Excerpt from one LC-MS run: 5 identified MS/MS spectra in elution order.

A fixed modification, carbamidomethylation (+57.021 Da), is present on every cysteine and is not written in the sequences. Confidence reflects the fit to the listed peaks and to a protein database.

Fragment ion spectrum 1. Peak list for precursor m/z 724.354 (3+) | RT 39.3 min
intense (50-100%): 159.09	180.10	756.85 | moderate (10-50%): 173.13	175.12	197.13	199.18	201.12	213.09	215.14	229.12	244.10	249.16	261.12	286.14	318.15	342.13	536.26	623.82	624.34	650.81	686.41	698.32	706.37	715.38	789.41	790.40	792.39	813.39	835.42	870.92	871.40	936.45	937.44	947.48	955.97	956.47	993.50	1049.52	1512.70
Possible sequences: {"IM[+15.9949]GLDLPDGGHLTHGFMTDK": "good, 90%"}
Mods: oxidation on M2; Backbone bonds with an ion: 8 of 19; From protein: Serine hydroxymethyltransferase, cytosolic (SHMT1, P34896); Position in protein: 138-157; Residues whose order the peaks leave open: I1-M2, P7-D8, G9-H11, L12-H14, G15-K20
Labelled peaks: 756.85 -> y14++, 956.47 -> y18++ isotope, 286.14 -> int GLD, 955.97 -> y18++, 813.39 -> y15++, 1512.70 -> y14+, 318.15 -> b3+, 261.12 -> b2+, 650.81 -> y12++, 698.32 -> y6+, 197.13 -> b2-CH4SO+, 1049.52 -> y9+, 870.92 -> y16++

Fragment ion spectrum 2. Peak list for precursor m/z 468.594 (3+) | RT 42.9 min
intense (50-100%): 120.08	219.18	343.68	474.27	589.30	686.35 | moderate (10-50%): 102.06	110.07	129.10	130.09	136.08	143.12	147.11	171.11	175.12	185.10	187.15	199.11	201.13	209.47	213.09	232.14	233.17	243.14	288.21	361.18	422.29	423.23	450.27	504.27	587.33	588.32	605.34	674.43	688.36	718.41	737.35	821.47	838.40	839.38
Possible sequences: {"KIEFSLPDLEGR": "firm, 99%"}
Mods: none; Backbone bonds with an ion: 7 of 11; From protein: 26S proteasome regulatory subunit 7 (PSMC2, P35998); Position in protein: 340-351; Residues whose order the peaks leave open: K1-S5
Labelled peaks: 120.08 -> immonium F, 686.35 -> y6+, 343.68 -> y6++, 589.30 -> y5+, 474.27 -> y4+, 175.12 -> y1+, 232.14 -> y2+, 605.34 -> b5+, 213.09 -> int PD, 361.18 -> y3+, 718.41 -> b6+, 243.14 -> int IE, 102.06 -> immonium E, 201.13 -> int SL

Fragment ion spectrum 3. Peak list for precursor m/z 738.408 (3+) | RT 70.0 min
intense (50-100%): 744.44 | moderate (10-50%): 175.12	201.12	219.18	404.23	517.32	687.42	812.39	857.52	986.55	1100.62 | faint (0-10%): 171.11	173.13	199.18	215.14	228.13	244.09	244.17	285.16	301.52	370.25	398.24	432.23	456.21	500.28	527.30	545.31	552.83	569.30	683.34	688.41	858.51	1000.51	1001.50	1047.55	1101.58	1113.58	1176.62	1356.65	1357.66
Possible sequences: {"VGIGAFPTEQINEIGGLLQTR": "firm, 99%"}
Mods: none; Backbone bonds with an ion: 10 of 20; From protein: Adenylosuccinate synthetase isozyme 1 (ADSS1, Q8N142); Position in protein: 305-325; Residues whose order the peaks leave open: V1-A5, P7-Q10, N12-E13, G16-L17, Q19-T20
Labelled peaks: 744.44 -> y7+, 857.52 -> y8+, 517.32 -> y4+, 687.42 -> y6+, 1100.62 -> y10+, 404.23 -> y3+, 175.12 -> y1+, 456.21 -> int PTEQ, 244.09 -> int NE, 545.31 -> b6+, 683.34 -> int PTEQIN, 1000.51 -> b10+, 398.24 -> b5+, 228.13 -> int IN, 569.30 -> int PTEQI, 500.28 -> y4-NH3+, 171.11 -> int GI, 527.30 -> b6-H2O+, 370.25 -> a5+

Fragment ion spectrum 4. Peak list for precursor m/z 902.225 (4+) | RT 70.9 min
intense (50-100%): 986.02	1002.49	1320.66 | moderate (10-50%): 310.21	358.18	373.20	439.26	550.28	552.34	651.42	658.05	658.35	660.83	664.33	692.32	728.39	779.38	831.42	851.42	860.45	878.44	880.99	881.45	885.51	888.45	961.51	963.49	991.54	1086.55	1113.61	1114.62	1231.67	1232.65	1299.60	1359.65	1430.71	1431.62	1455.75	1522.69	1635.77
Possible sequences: {"[-17.0265]-QCIVAHPVNPPYYIPLVELVPHPETAPTTVDR": "good, 90%"}
Mods: cyclisation to pyroglutamate on the N-terminus; Backbone bonds with an ion: 10 of 31; From protein: Lambda-crystallin homolog (CRYL1, Q9Y2S2); Position in protein: 140-171; Residues whose order the peaks leave open: Q1-H6, P7-V8, P11-Y12, Y13-I14, P15-V17, E18-V20, P21-H22, P23-E24, T25-R32
Labelled peaks: 1002.49 -> b9+, 1320.66 -> y12+, 986.02 -> y18++, 1086.55 -> y10+, 1359.65 -> b12+, 552.34 -> int PLVEL, 660.83 -> y12++, 692.32 -> b6+, 831.42 -> y15++, 888.45 -> b8+, 439.26 -> int PLVE, 550.28 -> b10++, 860.45 -> y8+, 358.18 -> int PPY, 310.21 -> int PLV

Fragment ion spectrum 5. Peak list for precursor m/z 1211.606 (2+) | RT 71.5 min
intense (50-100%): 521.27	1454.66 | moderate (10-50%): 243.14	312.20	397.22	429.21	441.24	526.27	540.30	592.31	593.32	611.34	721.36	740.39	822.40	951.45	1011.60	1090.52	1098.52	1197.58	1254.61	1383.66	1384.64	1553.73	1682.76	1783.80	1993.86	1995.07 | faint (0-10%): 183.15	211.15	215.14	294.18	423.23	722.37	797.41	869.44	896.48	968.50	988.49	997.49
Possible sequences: {"LEWPLTEVAEGVFETEAPGGYK": "firm, 99%"}
Mods: none; Backbone bonds with an ion: 16 of 21; From protein: Glyoxalase domain-containing protein 4 (GLOD4, Q9HC38); Position in protein: 118-139; Residues whose order the peaks leave open: L1-E2, P18-K22
Labelled peaks: 521.27 -> y5+, 1454.66 -> y14+, 1254.61 -> y12+, 1098.52 -> y10+, 592.31 -> y6+, 1553.73 -> y15+, 1383.66 -> y13+, 441.24 -> int PLTE, 540.30 -> int PLTEV, 1682.76 -> y16+, 1783.80 -> y17+, 822.40 -> y8+, 951.45 -> y9+, 740.39 -> b6+, 1090.52 -> y20++, 611.34 -> int PLTEVA, 526.27 -> b4+, 243.14 -> b2+, 721.36 -> y7+, 429.21 -> b3+, 1197.58 -> y11+, 211.15 -> int PL, 997.49 -> y19++, 988.49 -> y19-H2O++, 869.44 -> b7+, 215.14 -> a2+, 968.50 -> b8+, 183.15 -> int PL-CO

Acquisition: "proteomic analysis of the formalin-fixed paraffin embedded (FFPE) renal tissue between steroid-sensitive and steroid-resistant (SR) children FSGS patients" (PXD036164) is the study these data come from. Source species: Homo sapiens. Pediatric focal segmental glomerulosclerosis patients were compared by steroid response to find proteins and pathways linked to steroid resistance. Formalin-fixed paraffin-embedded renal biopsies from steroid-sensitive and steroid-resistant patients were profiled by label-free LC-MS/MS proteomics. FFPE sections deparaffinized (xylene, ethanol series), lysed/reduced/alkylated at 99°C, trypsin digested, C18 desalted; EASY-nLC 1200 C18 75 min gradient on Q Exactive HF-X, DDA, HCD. Recorded for this sample: material: kidney biopsy, formalin-fixed paraffin-embedded; clinical group: focal segmental glomerulosclerosis (children). Enzyme: trypsin. Acquired with HCD fragmentation.